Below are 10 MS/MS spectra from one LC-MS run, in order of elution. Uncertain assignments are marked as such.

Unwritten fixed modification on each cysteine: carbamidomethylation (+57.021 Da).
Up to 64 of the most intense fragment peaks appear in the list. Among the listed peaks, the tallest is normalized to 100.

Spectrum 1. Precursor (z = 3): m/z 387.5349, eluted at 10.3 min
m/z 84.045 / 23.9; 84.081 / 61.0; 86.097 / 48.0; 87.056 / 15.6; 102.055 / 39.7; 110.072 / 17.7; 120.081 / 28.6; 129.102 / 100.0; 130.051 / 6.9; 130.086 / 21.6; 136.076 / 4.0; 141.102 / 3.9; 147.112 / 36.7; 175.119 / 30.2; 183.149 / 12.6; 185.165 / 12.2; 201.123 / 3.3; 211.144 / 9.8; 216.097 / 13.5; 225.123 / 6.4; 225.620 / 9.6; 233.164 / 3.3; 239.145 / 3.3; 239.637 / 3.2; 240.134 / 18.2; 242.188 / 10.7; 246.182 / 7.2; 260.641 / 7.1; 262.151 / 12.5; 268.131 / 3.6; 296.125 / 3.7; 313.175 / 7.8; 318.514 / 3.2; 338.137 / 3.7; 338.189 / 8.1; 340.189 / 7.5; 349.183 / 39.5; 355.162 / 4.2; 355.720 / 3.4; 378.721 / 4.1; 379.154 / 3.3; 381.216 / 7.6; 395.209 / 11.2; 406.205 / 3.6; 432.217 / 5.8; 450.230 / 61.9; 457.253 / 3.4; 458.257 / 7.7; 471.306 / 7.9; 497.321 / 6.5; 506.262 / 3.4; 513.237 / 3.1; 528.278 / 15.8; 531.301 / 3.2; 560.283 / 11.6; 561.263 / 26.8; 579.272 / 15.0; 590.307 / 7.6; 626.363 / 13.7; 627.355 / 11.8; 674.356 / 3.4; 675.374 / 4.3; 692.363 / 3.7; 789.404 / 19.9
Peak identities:
84.05 imm E-H2O
84.08 imm K-NH3
86.10 imm L/I
87.06 a1
102.06 imm E
175.12 y1
216.10 a2
225.62 y4²⁺
262.15 y2
340.19 internal PLE
349.18 y3
355.16 b3-NH3
395.21 y7²⁺
432.22 y4-H2O
450.23 y4
561.26 y5-H2O
579.27 y5
692.36 y6
789.40 y7
Possible peptides:
1. NEKPLETSSR [very strong]
Modifications: none; Calculated mass: 1159.5833 Da; Precursor error: -0.4 ppm; Observed mass: 1159.583 Da

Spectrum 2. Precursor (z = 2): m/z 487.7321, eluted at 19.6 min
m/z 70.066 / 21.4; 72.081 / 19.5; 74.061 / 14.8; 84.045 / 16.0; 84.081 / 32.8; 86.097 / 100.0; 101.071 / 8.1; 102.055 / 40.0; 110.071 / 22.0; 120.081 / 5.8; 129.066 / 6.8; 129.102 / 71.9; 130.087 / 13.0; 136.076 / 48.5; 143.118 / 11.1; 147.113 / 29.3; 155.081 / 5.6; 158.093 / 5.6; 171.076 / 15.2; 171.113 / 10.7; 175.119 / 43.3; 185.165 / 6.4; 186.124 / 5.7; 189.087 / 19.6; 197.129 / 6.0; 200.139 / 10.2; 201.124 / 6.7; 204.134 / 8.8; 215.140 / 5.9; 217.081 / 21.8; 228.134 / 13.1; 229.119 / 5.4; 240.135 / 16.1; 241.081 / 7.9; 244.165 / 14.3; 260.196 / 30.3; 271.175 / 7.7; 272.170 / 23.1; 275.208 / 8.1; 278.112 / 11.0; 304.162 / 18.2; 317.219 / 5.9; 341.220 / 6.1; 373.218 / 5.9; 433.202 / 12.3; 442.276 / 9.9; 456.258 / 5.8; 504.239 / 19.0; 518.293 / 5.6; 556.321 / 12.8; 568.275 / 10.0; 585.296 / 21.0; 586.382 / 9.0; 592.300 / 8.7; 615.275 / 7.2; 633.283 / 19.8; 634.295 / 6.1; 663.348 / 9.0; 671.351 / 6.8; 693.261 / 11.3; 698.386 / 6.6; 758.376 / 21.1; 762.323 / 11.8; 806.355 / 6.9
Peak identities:
70.07 imm P
74.06 a1
86.10 imm L/I
158.09 y1-NH3
175.12 y1
189.09 a2
217.08 b2
272.17 y2
442.28 y4
556.32 y5
671.35 y6
758.38 y7
Possible peptides:
1. TDSDNGLPR [very strong]
Modifications: none; Calculated mass: 973.4465 Da; Precursor error: +3.2 ppm; Observed mass: 973.450 Da
Looks chimeric with: KAQQELEEAEER (3+), giving b2 200.14, y2 304.16, y3 433.20, b4 456.26, y4 504.24, b5 585.30, y5 633.28, b6 698.39, y6 762.32

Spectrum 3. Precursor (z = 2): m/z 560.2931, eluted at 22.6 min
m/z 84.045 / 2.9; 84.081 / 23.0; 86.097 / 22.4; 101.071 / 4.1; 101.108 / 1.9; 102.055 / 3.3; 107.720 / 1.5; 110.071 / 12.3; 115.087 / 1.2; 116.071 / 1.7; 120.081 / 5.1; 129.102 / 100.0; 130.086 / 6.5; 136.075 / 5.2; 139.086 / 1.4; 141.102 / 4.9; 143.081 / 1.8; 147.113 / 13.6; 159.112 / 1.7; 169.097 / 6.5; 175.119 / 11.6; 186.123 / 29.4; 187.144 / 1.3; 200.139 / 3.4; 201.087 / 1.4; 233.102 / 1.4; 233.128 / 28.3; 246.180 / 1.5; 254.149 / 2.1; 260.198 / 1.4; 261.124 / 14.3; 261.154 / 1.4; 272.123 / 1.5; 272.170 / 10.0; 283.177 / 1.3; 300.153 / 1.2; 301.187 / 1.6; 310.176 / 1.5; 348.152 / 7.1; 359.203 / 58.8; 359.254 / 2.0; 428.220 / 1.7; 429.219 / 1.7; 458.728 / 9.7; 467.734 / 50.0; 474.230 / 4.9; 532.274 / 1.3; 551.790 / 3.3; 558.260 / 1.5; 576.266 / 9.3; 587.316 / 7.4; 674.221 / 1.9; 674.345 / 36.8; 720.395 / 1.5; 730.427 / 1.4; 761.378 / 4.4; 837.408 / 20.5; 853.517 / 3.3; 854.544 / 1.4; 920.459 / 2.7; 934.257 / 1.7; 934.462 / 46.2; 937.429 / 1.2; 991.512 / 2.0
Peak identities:
84.08 imm K-NH3
86.10 imm L/I
101.11 imm K
136.08 imm Y
169.10 b2-NH3
175.12 y1
186.12 b2
233.13 internal PY-CO
261.12 internal PY
283.18 b3
348.15 internal PYS
359.20 y3
458.73 y8-H2O²⁺
467.73 y8²⁺
474.23 y4
576.27 internal PYSLD
587.32 y5
674.35 y6
761.38 b7
837.41 y7
934.46 y8
Possible peptides:
1. GKPYSLDPSR [very strong]
Modifications: none; Calculated mass: 1118.5720 Da; Precursor error: -0.3 ppm; Observed mass: 1118.572 Da

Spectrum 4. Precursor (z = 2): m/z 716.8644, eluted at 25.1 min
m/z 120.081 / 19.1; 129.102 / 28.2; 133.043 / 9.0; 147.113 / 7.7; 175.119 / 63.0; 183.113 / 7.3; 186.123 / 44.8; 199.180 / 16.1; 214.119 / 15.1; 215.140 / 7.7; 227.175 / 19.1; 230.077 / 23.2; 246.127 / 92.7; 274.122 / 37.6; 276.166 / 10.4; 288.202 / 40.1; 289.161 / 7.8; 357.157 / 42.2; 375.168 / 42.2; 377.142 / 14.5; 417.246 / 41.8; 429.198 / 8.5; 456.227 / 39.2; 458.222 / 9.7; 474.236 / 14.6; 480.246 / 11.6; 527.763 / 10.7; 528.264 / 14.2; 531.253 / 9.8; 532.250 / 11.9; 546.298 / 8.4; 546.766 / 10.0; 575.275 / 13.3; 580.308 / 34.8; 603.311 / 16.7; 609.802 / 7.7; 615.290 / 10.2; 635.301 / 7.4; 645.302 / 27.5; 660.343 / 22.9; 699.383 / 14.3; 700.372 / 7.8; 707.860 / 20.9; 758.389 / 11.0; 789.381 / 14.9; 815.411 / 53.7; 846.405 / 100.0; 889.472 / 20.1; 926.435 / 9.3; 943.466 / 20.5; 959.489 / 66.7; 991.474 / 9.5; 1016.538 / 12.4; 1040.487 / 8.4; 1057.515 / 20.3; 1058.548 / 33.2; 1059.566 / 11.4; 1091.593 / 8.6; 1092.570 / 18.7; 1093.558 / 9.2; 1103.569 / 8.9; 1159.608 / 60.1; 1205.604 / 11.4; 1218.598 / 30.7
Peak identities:
133.04 a1
175.12 y1
215.14 internal IT
246.13 a2
274.12 b2
289.16 y2
357.16 b3-H2O
375.17 b3
456.23 b4-H2O
474.24 b4
480.25 y8²⁺
532.25 y4
580.31 y10²⁺
660.34 y5
707.86 prec-H2O²⁺
789.38 y6
846.41 y7
959.49 y8
1058.55 y9
1159.61 y10
Possible peptides:
1. CITVIGEKENNR [very strong]
Modifications: only the fixed ones; Calculated mass: 1431.7140 Da; Precursor error: +0.2 ppm; Observed mass: 1431.714 Da

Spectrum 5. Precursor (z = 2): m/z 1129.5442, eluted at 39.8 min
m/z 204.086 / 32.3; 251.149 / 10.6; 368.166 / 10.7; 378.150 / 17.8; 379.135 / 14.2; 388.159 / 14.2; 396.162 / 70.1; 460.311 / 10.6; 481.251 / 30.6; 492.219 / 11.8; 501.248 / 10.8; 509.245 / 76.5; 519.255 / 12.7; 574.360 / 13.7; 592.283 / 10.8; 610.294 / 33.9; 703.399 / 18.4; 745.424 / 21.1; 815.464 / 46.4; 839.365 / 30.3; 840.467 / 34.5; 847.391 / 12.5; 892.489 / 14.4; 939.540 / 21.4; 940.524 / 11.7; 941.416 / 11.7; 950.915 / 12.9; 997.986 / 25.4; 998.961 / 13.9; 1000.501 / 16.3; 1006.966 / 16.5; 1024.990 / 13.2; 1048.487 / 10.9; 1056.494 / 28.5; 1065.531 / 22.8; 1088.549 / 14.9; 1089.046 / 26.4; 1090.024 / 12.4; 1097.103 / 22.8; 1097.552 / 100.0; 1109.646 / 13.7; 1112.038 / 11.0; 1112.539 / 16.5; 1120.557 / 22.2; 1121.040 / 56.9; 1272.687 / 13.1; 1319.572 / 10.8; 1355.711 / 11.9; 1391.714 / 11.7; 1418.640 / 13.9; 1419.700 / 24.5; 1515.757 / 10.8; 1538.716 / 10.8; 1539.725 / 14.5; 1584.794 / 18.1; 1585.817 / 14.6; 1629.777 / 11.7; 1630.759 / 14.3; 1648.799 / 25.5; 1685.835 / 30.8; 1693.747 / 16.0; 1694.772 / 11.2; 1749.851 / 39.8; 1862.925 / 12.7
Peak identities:
251.15 internal HI
368.17 a4
378.15 b4-H2O
379.14 b4-NH3
396.16 b4
460.31 y4
481.25 a5
492.22 b5-NH3
509.25 b5
574.36 y5
592.28 b6-H2O
610.29 b6
703.40 y6
839.37 b9
840.47 y7
941.42 b18-H2O²⁺
1000.50 y18²⁺
1006.97 b19²⁺
1056.49 b20²⁺
1097.55 prec-CH4SO²⁺
1109.65 y10
1120.56 prec-H2O²⁺
1121.04 prec-NH3²⁺
1272.69 y11
1319.57 b13
1418.64 b14
1584.79 y15-CH4SO
1648.80 y15
1749.85 y16
1862.93 y17
Possible peptides:
1. NGSHITGGDM(ox)YGIVHENTLVK [very strong]
Modifications: oxidation on M10; Calculated mass: 2257.0797 Da; Precursor error: -2.6 ppm; Observed mass: 2257.074 Da

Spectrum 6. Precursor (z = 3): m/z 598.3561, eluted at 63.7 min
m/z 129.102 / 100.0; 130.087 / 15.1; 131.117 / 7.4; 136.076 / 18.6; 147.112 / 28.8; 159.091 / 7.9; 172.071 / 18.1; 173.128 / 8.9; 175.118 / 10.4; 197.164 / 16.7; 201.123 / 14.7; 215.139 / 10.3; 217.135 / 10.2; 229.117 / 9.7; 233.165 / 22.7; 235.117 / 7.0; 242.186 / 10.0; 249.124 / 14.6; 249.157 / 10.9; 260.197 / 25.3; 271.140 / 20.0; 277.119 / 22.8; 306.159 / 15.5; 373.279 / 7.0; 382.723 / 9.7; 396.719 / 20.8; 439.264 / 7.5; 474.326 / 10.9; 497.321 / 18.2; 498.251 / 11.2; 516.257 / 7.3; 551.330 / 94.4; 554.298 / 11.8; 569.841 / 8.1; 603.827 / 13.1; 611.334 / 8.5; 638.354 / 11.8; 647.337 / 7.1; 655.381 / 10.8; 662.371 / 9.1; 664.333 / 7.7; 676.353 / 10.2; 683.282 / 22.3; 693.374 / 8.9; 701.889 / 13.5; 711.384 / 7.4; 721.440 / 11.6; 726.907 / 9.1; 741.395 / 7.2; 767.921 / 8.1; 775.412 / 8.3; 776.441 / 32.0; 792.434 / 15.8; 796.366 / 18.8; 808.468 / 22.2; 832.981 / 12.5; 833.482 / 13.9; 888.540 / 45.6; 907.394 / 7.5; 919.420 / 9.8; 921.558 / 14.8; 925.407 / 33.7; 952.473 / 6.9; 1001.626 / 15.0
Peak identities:
129.10 y1-H2O
130.09 y1-NH3
147.11 y1
242.19 b2
260.20 y2
373.28 y3
396.72 b7²⁺
474.33 y4
554.30 b10²⁺
569.84 y10²⁺
603.83 b11²⁺
638.35 b6-NH3
655.38 b6
701.89 b13-H2O²⁺
726.91 y13²⁺
767.92 y14-NH3²⁺
775.41 b7-NH3
776.44 y14²⁺
792.43 b7
832.98 y15²⁺
833.48 y15²⁺+i
888.54 y8
1001.63 y9
Possible peptides:
1. KIVEANHLSDVITILK [very strong]
Modifications: none; Calculated mass: 1792.0458 Da; Precursor error: +0.4 ppm; Observed mass: 1792.046 Da

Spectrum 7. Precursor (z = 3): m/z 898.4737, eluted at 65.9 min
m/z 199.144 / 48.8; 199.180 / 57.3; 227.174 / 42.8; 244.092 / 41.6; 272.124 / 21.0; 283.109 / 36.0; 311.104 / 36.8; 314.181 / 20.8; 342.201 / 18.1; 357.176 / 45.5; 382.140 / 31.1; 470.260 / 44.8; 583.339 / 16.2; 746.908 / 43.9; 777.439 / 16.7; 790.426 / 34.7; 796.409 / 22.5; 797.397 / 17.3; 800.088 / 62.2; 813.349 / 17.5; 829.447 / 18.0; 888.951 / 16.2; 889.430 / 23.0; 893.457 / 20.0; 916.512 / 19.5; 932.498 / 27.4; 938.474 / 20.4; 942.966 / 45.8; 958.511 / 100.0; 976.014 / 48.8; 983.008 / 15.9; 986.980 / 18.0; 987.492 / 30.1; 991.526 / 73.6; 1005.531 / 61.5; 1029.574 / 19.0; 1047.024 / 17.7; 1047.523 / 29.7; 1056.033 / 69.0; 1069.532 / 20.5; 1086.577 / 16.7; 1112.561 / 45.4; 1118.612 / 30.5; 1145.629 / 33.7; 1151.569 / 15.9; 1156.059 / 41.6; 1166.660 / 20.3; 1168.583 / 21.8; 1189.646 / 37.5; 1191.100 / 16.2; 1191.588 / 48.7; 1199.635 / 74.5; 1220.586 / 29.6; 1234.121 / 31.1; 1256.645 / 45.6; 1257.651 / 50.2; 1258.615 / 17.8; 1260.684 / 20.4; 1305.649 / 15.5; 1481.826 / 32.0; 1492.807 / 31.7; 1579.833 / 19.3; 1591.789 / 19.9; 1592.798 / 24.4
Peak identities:
199.18 a2
227.17 b2
342.20 b3
357.18 internal LDQ
470.26 b4
583.34 b5
746.91 y13²⁺
790.43 y14²⁺
916.51 y8
932.50 y17²⁺
976.01 y18²⁺
1029.57 y9
1047.02 y19-H2O²⁺
1047.52 y19-NH3²⁺
1056.03 y19²⁺
1112.56 y20²⁺
1166.66 y10
1234.12 y22²⁺
1492.81 y13
1579.83 y14
Possible peptides:
1. ILDQLCSGNLSPTQHLETQQALVK [strong]
Modifications: only the fixed ones; Calculated mass: 2692.3854 Da; Precursor error: +5.1 ppm; Observed mass: 2692.399 Da

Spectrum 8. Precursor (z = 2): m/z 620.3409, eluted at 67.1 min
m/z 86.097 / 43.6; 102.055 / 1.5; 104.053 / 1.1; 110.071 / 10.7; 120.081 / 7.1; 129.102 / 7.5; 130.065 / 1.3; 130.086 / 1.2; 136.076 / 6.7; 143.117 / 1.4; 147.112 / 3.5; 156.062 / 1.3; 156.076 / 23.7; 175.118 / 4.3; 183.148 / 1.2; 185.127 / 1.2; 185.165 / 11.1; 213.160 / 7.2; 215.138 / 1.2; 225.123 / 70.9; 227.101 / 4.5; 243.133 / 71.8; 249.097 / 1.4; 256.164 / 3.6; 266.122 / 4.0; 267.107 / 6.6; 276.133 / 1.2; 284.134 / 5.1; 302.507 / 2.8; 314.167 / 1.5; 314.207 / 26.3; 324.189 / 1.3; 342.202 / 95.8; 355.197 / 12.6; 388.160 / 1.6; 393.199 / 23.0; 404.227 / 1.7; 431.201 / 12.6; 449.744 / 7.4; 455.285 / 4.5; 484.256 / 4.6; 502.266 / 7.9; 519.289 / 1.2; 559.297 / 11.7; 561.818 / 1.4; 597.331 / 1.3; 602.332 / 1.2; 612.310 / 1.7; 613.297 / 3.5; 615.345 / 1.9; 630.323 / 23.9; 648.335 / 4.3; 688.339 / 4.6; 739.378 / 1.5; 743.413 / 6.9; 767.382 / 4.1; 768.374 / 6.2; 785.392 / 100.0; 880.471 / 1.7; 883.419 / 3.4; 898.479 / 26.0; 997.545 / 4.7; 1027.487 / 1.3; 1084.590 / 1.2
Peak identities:
86.10 imm L/I
120.08 imm F
136.08 imm Y
175.12 y1
185.17 internal LV-CO
213.16 internal LV
314.21 a3
324.19 b3-H2O
342.20 b3
393.20 y6²⁺
449.74 y7²⁺
455.29 b4
767.38 y6-H2O
785.39 y6
880.47 y7-H2O
898.48 y7
Possible peptides:
1. DIILVSFNYR [moderate]
Observed mass: 1238.667 Da

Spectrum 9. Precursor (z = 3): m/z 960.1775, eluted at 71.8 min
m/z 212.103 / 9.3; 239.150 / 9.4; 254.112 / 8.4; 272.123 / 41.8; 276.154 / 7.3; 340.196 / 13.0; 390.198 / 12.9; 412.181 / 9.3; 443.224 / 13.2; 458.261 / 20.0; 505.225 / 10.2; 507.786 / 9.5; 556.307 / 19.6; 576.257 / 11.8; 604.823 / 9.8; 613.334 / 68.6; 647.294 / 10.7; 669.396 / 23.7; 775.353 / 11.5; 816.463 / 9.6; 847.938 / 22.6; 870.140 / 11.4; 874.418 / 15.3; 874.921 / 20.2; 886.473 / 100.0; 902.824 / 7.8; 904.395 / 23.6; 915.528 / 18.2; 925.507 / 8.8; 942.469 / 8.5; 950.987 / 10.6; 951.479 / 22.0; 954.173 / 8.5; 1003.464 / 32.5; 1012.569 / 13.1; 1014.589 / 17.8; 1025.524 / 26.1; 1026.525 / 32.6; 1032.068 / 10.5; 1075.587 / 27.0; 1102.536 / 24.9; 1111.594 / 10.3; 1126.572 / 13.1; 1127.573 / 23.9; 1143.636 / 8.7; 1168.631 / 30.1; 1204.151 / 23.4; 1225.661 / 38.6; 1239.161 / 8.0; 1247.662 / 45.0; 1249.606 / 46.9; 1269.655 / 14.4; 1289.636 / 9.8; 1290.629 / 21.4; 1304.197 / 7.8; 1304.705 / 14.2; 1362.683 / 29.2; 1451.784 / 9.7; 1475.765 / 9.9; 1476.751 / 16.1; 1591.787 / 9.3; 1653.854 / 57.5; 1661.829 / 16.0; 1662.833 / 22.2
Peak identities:
212.10 internal PN
254.11 b3-H2O
272.12 b3
340.20 internal PNK
507.79 y9²⁺
604.82 y11-NH3²⁺
613.33 y11²⁺
886.47 y8
902.82 y25³⁺
954.17 prec-H2O³⁺
1032.07 y19²⁺
1075.59 y20²⁺
1111.59 y10-NH3
1168.63 y21²⁺
1204.15 y22²⁺
1225.66 y11
1247.66 y23²⁺
1304.20 y24²⁺
1304.71 y24²⁺+i
1451.78 b14
1653.85 b16
Possible peptides:
1. GDVLSAWSGIRPLVSDPNKPNTQSLAR [strong]
Modifications: none; Calculated mass: 2877.5097 Da; Precursor error: +0.3 ppm; Observed mass: 2877.511 Da
Looks chimeric with: KQADIIFVVEQAADNEK (2+), giving y2 276.15, y3 390.20, b4 443.22, y4 505.23, b5 556.31, y5 576.26, y6 647.29, b6 669.40, y7 775.35, b7 816.46, y8 904.40, b8 915.53, y9 1003.46, b9 1014.59, y10 1102.54, b10 1143.64, y11 1249.61, y12 1362.68, y13 1475.77, y15 1661.83

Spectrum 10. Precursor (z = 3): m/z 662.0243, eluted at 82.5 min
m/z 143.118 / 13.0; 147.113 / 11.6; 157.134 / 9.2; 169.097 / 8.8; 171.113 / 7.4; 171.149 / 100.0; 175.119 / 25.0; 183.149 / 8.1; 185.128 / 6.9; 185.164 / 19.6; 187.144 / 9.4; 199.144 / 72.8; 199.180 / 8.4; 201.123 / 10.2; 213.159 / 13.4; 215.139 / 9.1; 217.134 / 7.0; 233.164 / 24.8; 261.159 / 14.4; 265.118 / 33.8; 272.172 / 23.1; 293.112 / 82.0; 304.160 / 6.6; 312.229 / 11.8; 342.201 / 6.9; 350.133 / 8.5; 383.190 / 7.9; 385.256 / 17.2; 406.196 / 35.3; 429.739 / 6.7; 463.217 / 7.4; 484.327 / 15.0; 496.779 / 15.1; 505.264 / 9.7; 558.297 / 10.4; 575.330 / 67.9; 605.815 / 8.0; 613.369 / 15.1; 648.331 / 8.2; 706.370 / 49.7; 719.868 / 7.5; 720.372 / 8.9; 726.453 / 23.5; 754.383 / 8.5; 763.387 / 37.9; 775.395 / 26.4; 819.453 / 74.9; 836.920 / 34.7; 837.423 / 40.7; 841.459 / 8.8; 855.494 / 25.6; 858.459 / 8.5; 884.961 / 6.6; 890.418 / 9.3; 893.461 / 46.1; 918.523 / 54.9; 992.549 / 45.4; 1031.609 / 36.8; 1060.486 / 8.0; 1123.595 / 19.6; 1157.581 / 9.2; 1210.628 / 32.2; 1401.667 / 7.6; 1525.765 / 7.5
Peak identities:
171.15 a2
175.12 y1
185.16 internal VL-CO
199.14 b2
201.12 internal LS
213.16 internal VL
233.16 internal LF-CO
261.16 internal LF
272.17 y2
312.23 b3
342.20 internal LEV
350.13 internal FSD
385.26 y3
463.22 internal LFSD
484.33 y4
496.78 y8²⁺
605.82 y10²⁺
613.37 y5
719.87 y12²⁺
720.37 y12²⁺+i
726.45 y6
754.38 y13-H2O²⁺
763.39 y13²⁺
836.92 y14²⁺
837.42 y14²⁺+i
855.49 y7
893.46 y15²⁺
992.55 y8
1123.60 y9
1210.63 y10
1525.77 y13
Possible peptides:
1. VVLFSDLSMHELEVLPR [very strong]
Modifications: none; Calculated mass: 1983.0499 Da; Precursor error: +0.6 ppm; Observed mass: 1983.051 Da

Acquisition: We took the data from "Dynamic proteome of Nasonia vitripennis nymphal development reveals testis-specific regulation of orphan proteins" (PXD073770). Organism of origin: Nasonia vitripennis. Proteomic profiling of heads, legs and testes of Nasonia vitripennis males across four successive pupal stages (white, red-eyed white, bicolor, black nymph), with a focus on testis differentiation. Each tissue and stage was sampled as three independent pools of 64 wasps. The peptides come from proteins digested with trypsin. Instrument for these spectra: Q Exactive HF.